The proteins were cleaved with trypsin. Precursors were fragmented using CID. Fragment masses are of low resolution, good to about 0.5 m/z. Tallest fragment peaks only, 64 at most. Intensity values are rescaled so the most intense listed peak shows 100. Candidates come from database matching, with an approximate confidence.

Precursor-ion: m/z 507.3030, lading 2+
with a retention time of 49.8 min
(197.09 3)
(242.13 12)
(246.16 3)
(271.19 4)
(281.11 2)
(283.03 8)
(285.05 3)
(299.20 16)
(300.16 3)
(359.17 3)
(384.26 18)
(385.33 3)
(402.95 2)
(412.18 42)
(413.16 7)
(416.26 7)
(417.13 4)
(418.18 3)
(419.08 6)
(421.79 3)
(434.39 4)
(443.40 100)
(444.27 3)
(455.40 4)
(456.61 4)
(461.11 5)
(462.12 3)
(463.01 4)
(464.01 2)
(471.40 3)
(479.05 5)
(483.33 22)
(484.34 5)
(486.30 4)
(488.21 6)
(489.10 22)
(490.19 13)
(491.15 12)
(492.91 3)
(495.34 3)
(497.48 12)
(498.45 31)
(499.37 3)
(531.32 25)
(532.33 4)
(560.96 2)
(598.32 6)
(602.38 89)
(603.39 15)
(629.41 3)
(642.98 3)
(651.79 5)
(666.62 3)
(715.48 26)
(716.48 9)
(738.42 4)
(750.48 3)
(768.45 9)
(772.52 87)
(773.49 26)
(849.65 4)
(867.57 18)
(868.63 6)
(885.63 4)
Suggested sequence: GAIGLADGLVK (confidence 99%)
Modifications: none
Chemical formula: C45H80N12O14
Monoisotopic mass: 1012.5917 Da
Explained intensity: 76%
Cleavages seen: 7 of 10
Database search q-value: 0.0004
From protein: Chromosome partition protein Smc (smc, A0A1M5TAB2)
Location: 599-609
Observed mass: 1012.591 Da
Order not fixed by the main ion series: G1-A2, G8-L9, V10-K11
Peak labels:
(197.09 3) (none)
(242.13 12) (b(3))
(246.16 3) (y(2))
(271.19 4) (a(4))
(281.11 2) (b(4)-H2O)
(283.03 8) (none)
(285.05 3) (none)
(299.20 16) (b(4))
(300.16 3) (none)
(359.17 3) (none)
(384.26 18) (a(5))
(385.33 3) (none)
(402.95 2) (none)
(412.18 42) (b(5))
(413.16 7) (b(5) 13C)
(416.26 7) (y(4))
(417.13 4) (none)
(418.18 3) (none)
(419.08 6) (none)
(421.79 3) (none)
(434.39 4) (none)
(443.40 100) (y(9)^2)
(444.27 3) (none)
(455.40 4) (none)
(456.61 4) (none)
(461.11 5) (none)
(462.12 3) (none)
(463.01 4) (none)
(464.01 2) (none)
(471.40 3) (none)
(479.05 5) (none)
(483.33 22) (b(6))
(484.34 5) (b(6) 13C)
(486.30 4) (none)
(488.21 6) (none)
(489.10 22) (none)
(490.19 13) (none)
(491.15 12) (none)
(492.91 3) (none)
(495.34 3) (none)
(497.48 12) (none)
(498.45 31) (parent-H2O^2)
(499.37 3) (none)
(531.32 25) (y(5))
(532.33 4) (y(5) 13C)
(560.96 2) (none)
(598.32 6) (b(7))
(602.38 89) (y(6))
(603.39 15) (y(6) 13C)
(629.41 3) (none)
(642.98 3) (none)
(651.79 5) (none)
(666.62 3) (none)
(715.48 26) (y(7))
(716.48 9) (y(7) 13C)
(738.42 4) (none)
(750.48 3) (b(9)-H2O)
(768.45 9) (b(9))
(772.52 87) (y(8))
(773.49 26) (y(8) 13C)
(849.65 4) (none)
(867.57 18) (b(10) or y(9)-H2O)
(868.63 6) (none)
(885.63 4) (y(9))